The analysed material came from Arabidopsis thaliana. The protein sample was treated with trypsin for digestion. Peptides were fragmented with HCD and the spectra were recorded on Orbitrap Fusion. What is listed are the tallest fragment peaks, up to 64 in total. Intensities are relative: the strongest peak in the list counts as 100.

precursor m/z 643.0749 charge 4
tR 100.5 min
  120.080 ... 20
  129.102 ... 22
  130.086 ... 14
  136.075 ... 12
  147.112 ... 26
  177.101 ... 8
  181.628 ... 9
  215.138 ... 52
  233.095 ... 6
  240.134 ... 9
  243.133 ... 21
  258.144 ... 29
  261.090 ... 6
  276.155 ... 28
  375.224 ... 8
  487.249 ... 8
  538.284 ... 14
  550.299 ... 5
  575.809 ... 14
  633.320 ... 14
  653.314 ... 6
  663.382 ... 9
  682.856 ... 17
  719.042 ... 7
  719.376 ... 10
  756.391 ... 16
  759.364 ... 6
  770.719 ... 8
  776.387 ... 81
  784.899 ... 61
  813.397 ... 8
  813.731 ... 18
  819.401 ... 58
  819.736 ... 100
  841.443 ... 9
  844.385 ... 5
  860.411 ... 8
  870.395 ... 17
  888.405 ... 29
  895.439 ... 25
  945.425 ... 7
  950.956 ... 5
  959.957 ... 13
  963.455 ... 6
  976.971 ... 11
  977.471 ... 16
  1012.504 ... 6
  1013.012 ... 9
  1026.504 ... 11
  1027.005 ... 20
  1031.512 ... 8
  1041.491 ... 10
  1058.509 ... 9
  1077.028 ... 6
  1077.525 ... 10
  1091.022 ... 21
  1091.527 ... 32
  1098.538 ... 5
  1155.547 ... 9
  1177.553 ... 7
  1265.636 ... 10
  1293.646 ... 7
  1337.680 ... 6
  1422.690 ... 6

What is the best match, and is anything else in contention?
LEGDRESTLGFVDLLRDDYVEK (confidence 99%)

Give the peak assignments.
  819.736 y21^3 iso1
  776.387 y20^3
  784.899 y13^2
  819.401 y21^3
  215.138 a2
  888.405 b8
  258.144 y2-H2O
  276.155 y2
  147.112 y1
  129.102 y1-H2O
  243.133 b2
  120.080 immonium F
  870.395 b8-H2O
  682.856 y11^2
  756.391 y12^2
  633.320 y10^2
  538.284 y4
  575.809 y9^2
  130.086 y1-NH3
  136.075 immonium Y
  1265.636 y10
  719.376 y18^3 iso1
  1041.491 b10-NH3
  1058.509 b10
  841.443 y14^2
  860.411 a8
  375.224 y3
  719.042 y18^3
  653.314 y5